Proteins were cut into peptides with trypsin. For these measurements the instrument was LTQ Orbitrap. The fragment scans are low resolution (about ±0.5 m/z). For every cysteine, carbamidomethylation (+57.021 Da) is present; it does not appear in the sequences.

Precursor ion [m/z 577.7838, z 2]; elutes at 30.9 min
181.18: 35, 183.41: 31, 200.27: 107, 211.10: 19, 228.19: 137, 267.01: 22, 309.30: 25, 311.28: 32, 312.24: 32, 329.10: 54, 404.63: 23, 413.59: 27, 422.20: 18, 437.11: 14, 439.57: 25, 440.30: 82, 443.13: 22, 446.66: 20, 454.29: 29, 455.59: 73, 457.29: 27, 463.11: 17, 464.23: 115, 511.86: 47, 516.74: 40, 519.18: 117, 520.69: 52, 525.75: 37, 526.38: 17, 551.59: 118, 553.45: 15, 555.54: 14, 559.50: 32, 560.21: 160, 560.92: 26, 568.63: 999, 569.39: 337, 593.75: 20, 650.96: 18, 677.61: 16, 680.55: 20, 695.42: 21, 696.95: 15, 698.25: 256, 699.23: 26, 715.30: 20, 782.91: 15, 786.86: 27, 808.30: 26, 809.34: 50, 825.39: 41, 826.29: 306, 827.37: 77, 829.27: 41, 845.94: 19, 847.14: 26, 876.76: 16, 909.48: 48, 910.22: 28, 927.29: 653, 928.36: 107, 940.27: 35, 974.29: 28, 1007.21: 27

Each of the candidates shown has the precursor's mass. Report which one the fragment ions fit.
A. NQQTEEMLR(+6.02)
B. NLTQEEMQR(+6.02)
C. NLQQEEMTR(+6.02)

B fits best.

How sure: 99%
Labelled peaks: 568.63 p-H2O++, 927.29 y7, 826.29 y6, 698.25 y5 or b6-NH3, 228.19 b2, 464.23 y7++, 200.27 a2, 928.36 y7 13C, 440.30 y3, 827.37 y6 13C, 329.10 b3, 809.34 y6-NH3, 909.48 y7-H2O, 829.27 b7-NH3, 181.18 y1, 311.28 b3-H2O, 974.29 b8, 457.29 b4, 808.30 y6-H2O, 309.30 y2, 715.30 b6